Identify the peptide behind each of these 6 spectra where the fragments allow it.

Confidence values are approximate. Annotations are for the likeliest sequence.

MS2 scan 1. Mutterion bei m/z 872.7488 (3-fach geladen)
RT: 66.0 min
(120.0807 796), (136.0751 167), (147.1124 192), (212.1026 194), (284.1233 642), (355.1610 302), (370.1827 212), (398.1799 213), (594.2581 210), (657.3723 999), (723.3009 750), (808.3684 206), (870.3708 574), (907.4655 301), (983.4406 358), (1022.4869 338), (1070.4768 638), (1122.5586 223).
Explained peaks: y1 +K 147.1124, y5 657.3723, y7 +SY 907.4655, y8 +D 1022.4869, b7 594.2581, b8 +E 723.3009, b9 +F 870.3708, b10 +L 983.4406, b11 +S 1070.4768, internal-PN 212.1026, internal-PGE 284.1233, internal-PGEA 355.1610, internal-PNW 398.1799, imm(F) 120.0807, imm(Y) 136.0751
Sequence: HAGAEGAEFLSPGEAAVDSYPNWLK (very likely)
Mods: none; Formula: C118H170N30O38; Specificity: one end was not made by the enzyme

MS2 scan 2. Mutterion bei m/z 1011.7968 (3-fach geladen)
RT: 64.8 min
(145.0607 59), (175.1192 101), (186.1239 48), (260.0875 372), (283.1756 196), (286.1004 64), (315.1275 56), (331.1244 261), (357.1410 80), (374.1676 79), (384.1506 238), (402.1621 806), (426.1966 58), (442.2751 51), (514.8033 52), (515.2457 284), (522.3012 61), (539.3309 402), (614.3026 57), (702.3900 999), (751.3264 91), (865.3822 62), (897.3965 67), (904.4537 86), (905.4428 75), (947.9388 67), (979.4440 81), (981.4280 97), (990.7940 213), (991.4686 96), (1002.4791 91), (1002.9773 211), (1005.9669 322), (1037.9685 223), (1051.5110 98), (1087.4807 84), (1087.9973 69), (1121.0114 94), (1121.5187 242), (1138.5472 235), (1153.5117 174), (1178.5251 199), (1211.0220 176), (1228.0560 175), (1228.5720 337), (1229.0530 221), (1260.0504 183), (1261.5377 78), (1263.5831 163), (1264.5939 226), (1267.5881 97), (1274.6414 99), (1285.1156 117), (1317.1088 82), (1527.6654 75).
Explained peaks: y1 +R 175.1192, y4 +PLG 442.2751, y5 +P 539.3309, y6 +Y 702.3900, y8 +SD 904.4537, y9 +F 1051.5110, y10 +S 1138.5472, y11 +E 1267.5881, y22++ 1260.0504, b2 +SG 145.0607, b3 +D 260.0875, b4 +A 331.1244, b5 +A 402.1621, b6 +I 515.2457, b7 +V 614.3026, b8 +D[+21.9819] 751.3264, b10 +MV 981.4280, b13 +PGK 1263.5831, y5-NH3 522.3012, y10-NH3 1121.5187, b5-H2O 384.1506, a5 374.1676, internal-GK 186.1239, internal-PGK 283.1756, internal-GDAA 315.1275, b13 isotope 1264.5939
Sequence: SGDAAIVDMVPGKPM[+15.9949]C[+57.0215]VESFSDYPPLGR + a sodium ion in place of a proton (+21.982 Da) (site open) (toss-up); SGDAAIVDMVP[+15.9949]GKPMC[+57.0215]VESFSDYPPLGR with a sodium ion in place of a proton (+21.982 Da); the site is not settled (long shot)
Too few site-determining ions to place the modification firmly.

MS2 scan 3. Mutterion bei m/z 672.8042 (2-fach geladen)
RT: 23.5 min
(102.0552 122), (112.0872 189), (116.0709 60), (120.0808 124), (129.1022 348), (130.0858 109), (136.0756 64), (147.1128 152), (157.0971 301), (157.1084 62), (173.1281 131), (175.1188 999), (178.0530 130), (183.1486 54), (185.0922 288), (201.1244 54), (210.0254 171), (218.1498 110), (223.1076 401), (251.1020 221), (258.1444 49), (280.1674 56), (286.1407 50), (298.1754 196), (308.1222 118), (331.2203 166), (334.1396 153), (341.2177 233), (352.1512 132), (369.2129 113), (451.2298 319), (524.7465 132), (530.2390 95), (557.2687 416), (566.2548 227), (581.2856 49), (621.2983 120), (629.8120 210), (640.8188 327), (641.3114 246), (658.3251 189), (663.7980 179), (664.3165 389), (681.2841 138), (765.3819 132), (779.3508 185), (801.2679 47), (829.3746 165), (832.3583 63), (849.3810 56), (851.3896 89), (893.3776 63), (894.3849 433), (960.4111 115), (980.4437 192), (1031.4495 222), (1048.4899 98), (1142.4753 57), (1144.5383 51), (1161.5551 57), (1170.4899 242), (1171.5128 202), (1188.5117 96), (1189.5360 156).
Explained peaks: y1 +R 175.1188, y3 +FE 451.2298, y4 +D 566.2548, y5 +D 681.2841, y9 1188.5117, b2 +VG 157.0971, b3 +E[+21.9819] 308.1222, b7 779.3508, b8 +D 894.3849, b10 +FE 1170.4899, y1-H2O 157.1084, a2 129.1022, prec-H2O++ 663.7980, imm(E) 102.0552, imm(R-NH3) 112.0872, imm(F) 120.0808
Sequence: VGELKDDDFER and a sodium ion in place of a proton (+21.982 Da), position not fixed by the fragments (very likely)

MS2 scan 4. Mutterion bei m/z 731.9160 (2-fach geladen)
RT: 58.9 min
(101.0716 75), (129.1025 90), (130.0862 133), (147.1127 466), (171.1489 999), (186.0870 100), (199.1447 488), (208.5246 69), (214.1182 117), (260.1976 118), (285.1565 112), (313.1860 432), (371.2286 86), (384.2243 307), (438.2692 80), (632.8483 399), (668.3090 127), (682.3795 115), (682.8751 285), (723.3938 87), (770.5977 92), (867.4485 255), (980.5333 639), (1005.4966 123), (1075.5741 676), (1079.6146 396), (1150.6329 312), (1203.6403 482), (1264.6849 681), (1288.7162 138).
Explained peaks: y1 +K 147.1127, y2 +I 260.1976, y7 867.4485, y8 +L 980.5333, y9 +V 1079.6146, y10 +A 1150.6329, y11 +N 1264.6849, y11++ 632.8483, y12++ +V 682.3795, b2 +VV 199.1447, b3 +N 313.1860, b4 +A 384.2243, b10 1075.5741, b11 +Q 1203.6403, y1-H2O 129.1025, y1-NH3 130.0862, y3-NH3 371.2286, a2 171.1489, prec-NH3++ 723.3938, internal-NA 186.0870, internal-VN 214.1182, internal-VNA 285.1565, imm(Q) 101.0716
Sequence: VVNAVLTQIDQIK with a sodium ion in place of a proton (+21.982 Da); the site is not settled (very likely)

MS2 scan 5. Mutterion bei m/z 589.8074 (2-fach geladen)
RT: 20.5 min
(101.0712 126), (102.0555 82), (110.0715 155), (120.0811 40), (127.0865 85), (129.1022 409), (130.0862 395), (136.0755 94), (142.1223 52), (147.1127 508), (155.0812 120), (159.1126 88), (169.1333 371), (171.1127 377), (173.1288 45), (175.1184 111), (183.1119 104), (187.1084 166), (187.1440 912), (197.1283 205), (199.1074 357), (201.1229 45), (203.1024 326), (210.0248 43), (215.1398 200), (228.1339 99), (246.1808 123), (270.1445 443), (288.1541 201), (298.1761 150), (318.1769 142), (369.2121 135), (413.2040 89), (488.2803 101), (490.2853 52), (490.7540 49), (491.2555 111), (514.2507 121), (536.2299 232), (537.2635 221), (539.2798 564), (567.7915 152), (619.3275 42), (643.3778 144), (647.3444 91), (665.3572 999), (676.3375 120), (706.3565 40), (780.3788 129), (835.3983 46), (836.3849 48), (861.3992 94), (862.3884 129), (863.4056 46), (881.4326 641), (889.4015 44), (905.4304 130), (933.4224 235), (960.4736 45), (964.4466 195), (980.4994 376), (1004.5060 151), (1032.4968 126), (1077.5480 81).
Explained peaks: y1 +K 147.1127, y2 +V 246.1808, y7 643.3778, y8 +D[+21.9819] 780.3788, y9 +T 881.4326, y10 +V 980.4994, y10++ 490.7540, y11 +P 1077.5480, y11++ 539.2798, b2 +TP 199.1074, b3 +V 298.1761, b5 +TD[+21.9819] 536.2299, b9 862.3884, b10 +A 933.4224, b11 +V 1032.4968, y1-H2O 129.1022, y1-NH3 130.0862, a2 171.1127, a10 905.4304, a11 1004.5060, internal-GAV 228.1339, internal-PAT 270.1445
Sequence: TPVTDPATGAVK with a sodium ion in place of a proton (+21.982 Da) (unlocalised) (very likely)

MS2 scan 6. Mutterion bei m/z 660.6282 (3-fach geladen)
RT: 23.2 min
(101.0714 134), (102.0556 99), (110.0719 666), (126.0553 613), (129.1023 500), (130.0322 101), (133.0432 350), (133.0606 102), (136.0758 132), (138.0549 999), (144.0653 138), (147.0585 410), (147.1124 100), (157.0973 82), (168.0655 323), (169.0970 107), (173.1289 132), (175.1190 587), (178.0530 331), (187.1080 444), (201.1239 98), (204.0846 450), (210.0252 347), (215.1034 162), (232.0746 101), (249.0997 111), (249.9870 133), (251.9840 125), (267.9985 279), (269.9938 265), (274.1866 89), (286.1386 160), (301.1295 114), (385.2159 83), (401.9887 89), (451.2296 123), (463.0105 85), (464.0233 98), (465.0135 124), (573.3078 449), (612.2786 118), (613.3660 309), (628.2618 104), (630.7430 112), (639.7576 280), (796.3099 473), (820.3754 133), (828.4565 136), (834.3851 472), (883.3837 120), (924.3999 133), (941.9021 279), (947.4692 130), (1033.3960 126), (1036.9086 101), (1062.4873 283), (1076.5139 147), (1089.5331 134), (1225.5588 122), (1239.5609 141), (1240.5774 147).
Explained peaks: y1 +R 175.1190, y2 +V 274.1866, y5 +GNQ 573.3078, y7 +C[+71.0371]S 834.3851, y8 +L 947.4692, y9 +E 1076.5139, y10 +Y 1239.5609, y14++ 883.3837, b2 +VD 215.1034, b8 1033.3960, y3-NH3 385.2159, a2 187.1080, imm(Q) 101.0714, imm(E) 102.0556, imm(H) 110.0719, imm(C(cam)) 133.0432, imm(Y) 136.0758
Sequence: VDC[+57.0215]TQHYELC[+71.0371]SGNQVR (likely)

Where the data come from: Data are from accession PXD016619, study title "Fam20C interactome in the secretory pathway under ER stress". The sample was prepared from Homo sapiens. Experimental condition: strain: HepG2; material: cells; genotype: FLAG-tagged Fam20C overexpression; extract: anti-FLAG immunoprecipitation, in-gel digest. Enzyme: trypsin. Acquisition details: instrument Q Exactive, fragmentation HCD.